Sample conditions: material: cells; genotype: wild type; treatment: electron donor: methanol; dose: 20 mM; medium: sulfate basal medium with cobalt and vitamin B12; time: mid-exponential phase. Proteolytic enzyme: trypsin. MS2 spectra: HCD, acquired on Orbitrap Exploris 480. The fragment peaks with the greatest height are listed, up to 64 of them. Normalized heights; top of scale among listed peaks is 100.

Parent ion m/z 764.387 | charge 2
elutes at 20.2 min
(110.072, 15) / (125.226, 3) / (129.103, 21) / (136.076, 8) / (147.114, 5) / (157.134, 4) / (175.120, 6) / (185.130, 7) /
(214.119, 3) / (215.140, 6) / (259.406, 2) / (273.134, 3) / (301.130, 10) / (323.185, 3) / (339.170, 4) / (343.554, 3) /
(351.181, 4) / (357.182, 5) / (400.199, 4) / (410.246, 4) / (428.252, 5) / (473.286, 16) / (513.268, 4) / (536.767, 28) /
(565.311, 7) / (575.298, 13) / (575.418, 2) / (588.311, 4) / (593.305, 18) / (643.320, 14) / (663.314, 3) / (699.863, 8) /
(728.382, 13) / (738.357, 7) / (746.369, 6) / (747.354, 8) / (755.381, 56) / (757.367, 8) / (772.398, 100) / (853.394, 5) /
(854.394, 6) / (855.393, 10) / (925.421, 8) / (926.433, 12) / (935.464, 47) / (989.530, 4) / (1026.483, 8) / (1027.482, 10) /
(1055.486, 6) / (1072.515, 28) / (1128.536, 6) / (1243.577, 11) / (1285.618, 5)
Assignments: H immonium = 110.07 | Y immonium = 136.08 | y1 = 175.12 | int GGV = 214.12 | a2 = 215.14 | int HY-CO = 273.13 | int HY = 301.13 | b4-H2O = 339.17 | int GGVH = 351.18 | b4 = 357.18 | int VHY = 400.20 | y5 = 473.29 | y10²⁺ = 536.77 | a6 = 565.31 | b6-H2O = 575.30 | y6 = 588.31 | b6 = 593.31 | y13²⁺ = 643.32 | y14²⁺ = 699.86 | b7-H2O = 738.36 | parent-H2O²⁺ = 755.38 | y8 = 772.40 | y9 = 935.46 | a10 = 1027.48 | b10 = 1055.49 | y10 = 1072.52 | y13 = 1285.62
Proposed peptide: EIGGVHYPSDVAAGR (very high, 99%)
PTMs: none; Elemental formula: C66H102N20O22; Theoretical neutral mass: 1526.7478 Da; Matched intensity: 72%; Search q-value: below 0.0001; Order not fixed by the main ion series: P8-S9, V11-G14